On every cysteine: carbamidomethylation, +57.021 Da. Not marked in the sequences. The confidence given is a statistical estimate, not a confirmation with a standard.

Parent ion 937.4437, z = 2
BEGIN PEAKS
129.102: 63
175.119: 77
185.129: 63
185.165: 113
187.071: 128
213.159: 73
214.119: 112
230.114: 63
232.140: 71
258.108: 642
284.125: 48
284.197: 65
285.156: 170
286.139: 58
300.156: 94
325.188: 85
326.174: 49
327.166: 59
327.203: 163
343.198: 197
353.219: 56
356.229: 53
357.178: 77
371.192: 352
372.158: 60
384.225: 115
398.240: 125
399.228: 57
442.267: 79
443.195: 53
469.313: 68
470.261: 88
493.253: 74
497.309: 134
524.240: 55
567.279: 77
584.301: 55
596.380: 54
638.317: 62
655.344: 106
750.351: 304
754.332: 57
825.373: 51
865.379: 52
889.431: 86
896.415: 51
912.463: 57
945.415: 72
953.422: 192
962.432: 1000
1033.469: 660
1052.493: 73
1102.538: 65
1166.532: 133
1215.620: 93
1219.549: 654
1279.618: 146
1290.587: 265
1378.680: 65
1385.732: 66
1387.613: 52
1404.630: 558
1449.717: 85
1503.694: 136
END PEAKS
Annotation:
* 175.119 = y1
* 232.140 = y2
* 493.253 = y4
* 750.351 = y6
* 865.379 = y7
* 962.432 = y8
* 1033.469 = y9
* 1219.549 = y10
* 1290.587 = y11
* 1404.630 = y12
* 1503.694 = y13
* 187.071 = b2
* 258.108 = b3
* 371.192 = b4
* 470.261 = b5
* 584.301 = b6
* 655.344 = b7
* 912.463 = b9
* 945.415 = y8-NH3
* 1387.613 = y12-NH3
* 567.279 = b6-NH3
* 638.317 = b7-NH3
* 230.114 = a3
* 343.198 = a4
* 442.267 = a5
* 185.129 = int AL
* 214.119 = int VN
* 284.125 = int APD
* 284.197 = int ALV
* 285.156 = int VNA
* 300.156 = int DAL
* 398.240 = int ALVN
Peptide call: ADALVNAWAPDQENFGR [near certain]
Modifications: none; Matched intensity: 72%; Bonds covered: 13 of 16; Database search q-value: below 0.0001; From protein: Imelysin-like domain-containing protein (MXAN_5025, Q1D2E3); Position in protein: 250-266; Taxon: Myxococcus xanthus; Measured neutral mass: 1872.873 Da; Order not fixed by the main ion series: A1-D2, Q12-E13, N14-F15
Likely co-fragmented peptide: LVGGVAVINVGAATETEM(ox)K/2 at m/z 938.00, with b2 213.159, b4 327.203, b6 497.309, y4 524.240, b7 596.380, y6 754.332, y9 953.422, y10 1052.493, y11 1166.532, y12 1279.618, y13 1378.680, y14 1449.717

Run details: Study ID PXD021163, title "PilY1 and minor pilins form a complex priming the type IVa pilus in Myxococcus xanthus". Taxon: Myxococcus xanthus DK 1622. Experimental condition: strain: DK1622 derivative. Protease used: trypsin. Acquisition instrument: Q Exactive.